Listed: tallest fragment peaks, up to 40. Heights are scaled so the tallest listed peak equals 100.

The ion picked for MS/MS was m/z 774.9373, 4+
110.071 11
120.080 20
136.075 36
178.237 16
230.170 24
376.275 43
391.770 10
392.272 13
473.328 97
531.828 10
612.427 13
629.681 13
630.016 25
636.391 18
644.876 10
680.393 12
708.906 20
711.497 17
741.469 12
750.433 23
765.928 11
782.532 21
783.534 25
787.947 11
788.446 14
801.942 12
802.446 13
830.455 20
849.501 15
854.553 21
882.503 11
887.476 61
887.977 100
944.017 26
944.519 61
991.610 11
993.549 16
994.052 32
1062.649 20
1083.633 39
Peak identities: 376.275 y1, 473.328 y2, 636.391 y3, 750.433 y4, 849.501 y5, 741.469 b5, 854.553 b6, 991.610 b7, 1062.649 b8, 531.828 b8++, 644.876 b10++, 680.393 b11++, 708.906 b12++, 801.942 b13++, 830.455 b14++, 887.476 b15++, 944.017 b16++, 993.549 b17++, 110.071 imm(H), 136.075 imm(Y), 230.170 intact tag, 802.446 b13++ 13C, 887.977 b15++ 13C, 994.052 b17++ 13C
Plausible peptides: {"(tmt)-LVEGILHAPEAGWGNLVYVVNYPK(tmt)": "very high"}
Modifications: a TMT 6/10/11-plex tag on the N-terminus and a TMT 6/10/11-plex tag on K24
Calculated mass: 3095.7214 Da
Error: -0.4 ppm
Share of listed intensity explained: 67%
Organism: Felis catus
Stretches of unproven order: L1-I5, P9-E10, Y18-V19

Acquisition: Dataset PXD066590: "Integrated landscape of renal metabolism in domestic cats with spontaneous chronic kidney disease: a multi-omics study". Biological source: Felis catus. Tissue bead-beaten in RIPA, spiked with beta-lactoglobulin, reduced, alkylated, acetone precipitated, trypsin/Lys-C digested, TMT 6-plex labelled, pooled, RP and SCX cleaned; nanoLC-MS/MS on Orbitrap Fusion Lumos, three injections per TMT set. Conditions of this sample: material: kidney medulla. The proteins were cleaved with trypsin. The data come from Orbitrap Fusion Lumos.